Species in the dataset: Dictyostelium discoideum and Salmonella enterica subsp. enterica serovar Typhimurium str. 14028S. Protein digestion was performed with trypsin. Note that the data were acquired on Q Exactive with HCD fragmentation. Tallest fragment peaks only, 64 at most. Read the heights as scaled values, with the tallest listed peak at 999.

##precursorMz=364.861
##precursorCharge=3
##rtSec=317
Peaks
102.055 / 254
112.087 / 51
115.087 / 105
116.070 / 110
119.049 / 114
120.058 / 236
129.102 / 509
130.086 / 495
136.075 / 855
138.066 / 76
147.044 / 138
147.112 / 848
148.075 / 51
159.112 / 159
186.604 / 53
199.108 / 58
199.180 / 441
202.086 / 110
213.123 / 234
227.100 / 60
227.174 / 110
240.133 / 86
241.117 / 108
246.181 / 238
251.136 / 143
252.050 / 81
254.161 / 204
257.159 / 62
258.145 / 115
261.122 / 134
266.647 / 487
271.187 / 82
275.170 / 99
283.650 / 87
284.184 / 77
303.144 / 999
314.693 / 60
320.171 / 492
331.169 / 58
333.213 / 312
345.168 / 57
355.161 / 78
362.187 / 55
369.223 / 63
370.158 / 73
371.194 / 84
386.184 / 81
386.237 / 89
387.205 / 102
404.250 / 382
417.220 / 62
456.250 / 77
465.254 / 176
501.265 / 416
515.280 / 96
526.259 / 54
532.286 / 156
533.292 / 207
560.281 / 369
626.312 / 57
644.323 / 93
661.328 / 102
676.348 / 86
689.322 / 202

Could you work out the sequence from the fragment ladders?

The precursor at m/z 364.861 with charge 3+ has a neutral mass of 1091.561 Da.

y ladder, starting at 19.018 for water plus a proton, read from the C-terminus:
y1 147.112: +128.094 = K
y2 246.181: +99.069 = V
y3 333.213: +87.032 = S
y4 404.250: +71.037 = A
y5 533.292: +129.042 = E
y6 676.348: +143.056 = E(+14.02)
Remainder from the last y ion to MH+: 416.22 = a gap of unknown composition

b series (read from the N-terminus; start 1.007, a proton):
b2 320.171: +319.164 = a gap consistent with R + Y
b3 417.220: +97.049 = P
b4 560.281: +143.061 = E(+14.02)
b5 689.322: +129.041 = E

These singly charged ions give only part of the sequence: <gap 319.164>PE(me)EASVK.

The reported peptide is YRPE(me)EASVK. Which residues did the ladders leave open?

The gap of 319.164 is YR, calculated 319.164.
Its calculated mass is 1091.561 Da, and the precursor gives 1091.561.

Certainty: strong
Fragment ions: 102.06 (Imm-E), 112.09 (Imm-R-NH3), 129.10 (y1-H2O), 130.09 (y1-NH3), 136.08 (Imm-Y), 147.11 (y1), 213.12 (int PE(me)-CO), 241.12 (int PE(me)), 246.18 (y2), 254.16 (int RP), 258.15 (y5-H2O++), 303.14 (b2-NH3), 320.17 (b2), 333.21 (y3), 345.17 (b5++), 370.16 (int PE(me)E), 386.24 (y4-H2O), 387.21 (y7++), 404.25 (y4), 417.22 (b3), 456.25 (y8-H2O++), 465.25 (y8++), 515.28 (y5-H2O), 526.26 (int RPE(me)E), 532.29 (a4), 533.29 (y5), 560.28 (b4), 661.33 (a5), 676.35 (y6), 689.32 (b5)